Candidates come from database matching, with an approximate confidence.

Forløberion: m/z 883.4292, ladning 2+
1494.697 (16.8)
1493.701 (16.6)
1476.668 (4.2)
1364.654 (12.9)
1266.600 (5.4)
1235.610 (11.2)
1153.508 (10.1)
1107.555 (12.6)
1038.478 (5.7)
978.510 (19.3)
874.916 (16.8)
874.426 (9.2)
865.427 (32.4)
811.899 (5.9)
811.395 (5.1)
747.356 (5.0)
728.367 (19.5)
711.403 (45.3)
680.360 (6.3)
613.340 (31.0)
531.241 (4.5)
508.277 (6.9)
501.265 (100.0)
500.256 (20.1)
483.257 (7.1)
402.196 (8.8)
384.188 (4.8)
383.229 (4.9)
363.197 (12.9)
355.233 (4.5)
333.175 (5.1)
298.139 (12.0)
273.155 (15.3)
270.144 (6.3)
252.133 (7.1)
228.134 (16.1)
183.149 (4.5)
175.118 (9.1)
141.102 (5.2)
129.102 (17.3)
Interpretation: (+57.02)-SKEEQELHDIHSTR
Conf.: 0.65
Not ruled out: SK(+57.02)EEQELHDIHSTR, 0.15
Source protein: Neuronal membrane glycoprotein M6-a (Gpm6a, P35802)
Annotated peaks under the best match: 175.118: y1, 273.155: b2, 363.197: y3, 384.188: b3-H2O, 402.196: b3, 500.256: y4, 531.241: b4, 613.340: y5, 728.367: y6, 747.356: y12 2+, 811.395: y13 2+, 811.899: y13 2+ isotope, 865.427: y7, 874.426: precursor-H2O 2+, 874.916: precursor-NH3 2+, 978.510: y8, 1038.478: b8, 1107.555: y9, 1153.508: b9, 1235.610: y10, 1266.600: b10, 1364.654: y11, 1476.668: y12-NH3, 1493.701: y12, 1494.697: y12 isotope

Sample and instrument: The sample was obtained from Mus musculus. Sample details: genotype: wild type. The peptides result from digestion with trypsin. Peptides were fragmented with HCD and the spectra were recorded on Q Exactive Plus.